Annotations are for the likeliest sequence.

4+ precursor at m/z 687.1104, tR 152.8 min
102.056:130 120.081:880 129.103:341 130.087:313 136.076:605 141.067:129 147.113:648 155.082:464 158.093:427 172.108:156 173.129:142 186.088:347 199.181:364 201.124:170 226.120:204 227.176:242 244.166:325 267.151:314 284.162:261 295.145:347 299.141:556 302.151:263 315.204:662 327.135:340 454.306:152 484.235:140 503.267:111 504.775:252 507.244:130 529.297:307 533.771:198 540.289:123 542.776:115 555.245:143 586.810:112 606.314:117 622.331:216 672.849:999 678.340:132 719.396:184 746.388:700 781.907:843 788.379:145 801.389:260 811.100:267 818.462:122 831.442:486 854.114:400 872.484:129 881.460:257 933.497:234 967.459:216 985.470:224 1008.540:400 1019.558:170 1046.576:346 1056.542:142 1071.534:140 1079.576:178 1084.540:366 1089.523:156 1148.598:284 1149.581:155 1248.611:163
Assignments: y(1) at 147.113 | y(3) at 315.204 | y(5) at 503.267 | y(10) 2+ at 529.297 | y(11) 2+ at 586.810 | y(12) 2+ at 622.331 | y(13) 2+ at 672.849 | y(14) 2+ at 746.388 | y(15) 2+ at 781.907 | y(16) 2+ at 831.442 | y(24) 3+ at 811.100 | y(25) 3+ at 854.114 | b(2) at 186.088 | b(8) at 801.389 | b(10) at 985.470 | b(11) at 1084.540 | b(11) 2+ at 542.776 | y(1)-H2O at 129.103 | y(1)-NH3 at 130.087 | y(2)-NH3 at 201.124 | b(10)-H2O at 967.459 | b(10)-H2O 2+ at 484.235 | b(11)-H2O 2+ at 533.771 | a(2) at 158.093 | a(11) at 1056.542 | int. PSV at 284.162 | imm E at 102.056 | imm F at 120.081
Leading candidate: NAEGARTTPSVVAFTADGERLVGMPAK
Match confidence: almost certain, 99%
Mods: none
Formula: C117H193N35O39S
Calculated monoisotopic mass: 2744.3916 Da
Cleavages seen: 14 of 26
Protein: Stress-70 protein, mitochondrial (HSPA9, P38646)
Precursor neutral mass: 2744.412 Da

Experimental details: Organism: Homo sapiens. Recorded for this sample: method: Q Exactive, LC-MS/MS. Acquired with HCD fragmentation.